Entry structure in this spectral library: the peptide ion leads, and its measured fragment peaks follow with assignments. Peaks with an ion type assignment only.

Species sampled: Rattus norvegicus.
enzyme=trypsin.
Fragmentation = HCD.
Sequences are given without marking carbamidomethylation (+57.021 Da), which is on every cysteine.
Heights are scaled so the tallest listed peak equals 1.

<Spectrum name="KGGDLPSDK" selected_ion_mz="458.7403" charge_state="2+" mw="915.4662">
<mzs>129.102 130.087 147.113 262.140 358.173 446.220 449.736 450.228 471.257 559.307 770.367 788.382</mzs>
<intensities>1.00 0.16 0.37 0.07 0.08 0.25 0.12 0.94 0.07 0.17 0.17 0.73</intensities>
<label>"y1-H2O" "y1-NH3" "y1" "y2" "b4" "y4" "prec-H2O 2+" "prec-NH3 2+" "b5" "y5" "b8" "y8"</label>
</Spectrum>
ID confidence: secure

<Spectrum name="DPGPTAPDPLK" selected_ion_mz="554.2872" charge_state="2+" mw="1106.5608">
<mzs>129.102 130.087 147.113 185.092 213.086 252.098 270.108 357.249 419.737 496.773 521.230 539.247 545.281 569.331 640.366 741.411 751.325 838.466 895.493</mzs>
<intensities>0.15 0.13 0.48 0.57 0.54 0.13 0.18 1.00 0.46 0.32 0.13 0.37 0.19 0.62 0.40 0.35 0.36 0.73 0.67</intensities>
<label>"y1-H2O" "y1-NH3" "y1" "a2" "b2" "b3-H2O" "b3" "y3" "y8 2+" "y10 2+" "b6-H2O" "b6" "prec-H2O 2+" "y5" "y6" "y7" "b8" "y8" "y9"</label>
</Spectrum>
ID confidence: secure